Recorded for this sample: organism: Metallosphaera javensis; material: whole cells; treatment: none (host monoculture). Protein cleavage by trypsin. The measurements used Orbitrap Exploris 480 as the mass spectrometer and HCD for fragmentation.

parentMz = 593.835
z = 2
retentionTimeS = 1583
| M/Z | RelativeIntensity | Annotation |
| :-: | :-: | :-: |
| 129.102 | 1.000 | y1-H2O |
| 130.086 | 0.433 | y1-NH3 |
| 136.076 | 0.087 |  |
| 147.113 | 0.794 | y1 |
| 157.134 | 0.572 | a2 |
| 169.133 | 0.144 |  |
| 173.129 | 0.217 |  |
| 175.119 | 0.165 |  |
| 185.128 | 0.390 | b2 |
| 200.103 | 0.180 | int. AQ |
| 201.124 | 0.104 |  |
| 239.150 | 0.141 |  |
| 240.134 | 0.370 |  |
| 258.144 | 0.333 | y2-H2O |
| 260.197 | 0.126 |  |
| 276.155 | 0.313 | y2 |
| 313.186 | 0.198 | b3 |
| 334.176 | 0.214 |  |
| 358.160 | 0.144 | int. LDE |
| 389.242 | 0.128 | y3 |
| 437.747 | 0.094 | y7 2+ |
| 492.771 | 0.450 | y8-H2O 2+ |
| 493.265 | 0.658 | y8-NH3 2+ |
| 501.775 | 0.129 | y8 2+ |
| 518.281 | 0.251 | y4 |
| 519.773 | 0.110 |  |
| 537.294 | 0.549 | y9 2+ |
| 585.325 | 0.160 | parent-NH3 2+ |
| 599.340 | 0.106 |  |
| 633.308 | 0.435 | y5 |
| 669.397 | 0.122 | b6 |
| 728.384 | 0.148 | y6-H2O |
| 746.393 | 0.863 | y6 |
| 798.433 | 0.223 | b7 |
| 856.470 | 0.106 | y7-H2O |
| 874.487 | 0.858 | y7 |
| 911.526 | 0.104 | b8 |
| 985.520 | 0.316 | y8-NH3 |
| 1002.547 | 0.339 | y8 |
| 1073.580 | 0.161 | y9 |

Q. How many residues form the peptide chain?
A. Residues: 10.

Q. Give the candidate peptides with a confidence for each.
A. LAQKLDELEK (prob. 0.99)

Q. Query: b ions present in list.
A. b2, b3, b6, b7 and b8.

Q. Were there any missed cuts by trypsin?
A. The count is 1, after K4.

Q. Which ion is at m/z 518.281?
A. The ion at m/z 518.281 is y4, corresponding to the last 4 residues (ELEK), charge 1+.

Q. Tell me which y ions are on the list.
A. y1, y2, y3, y4, y5, y6, y7, y8 and y9.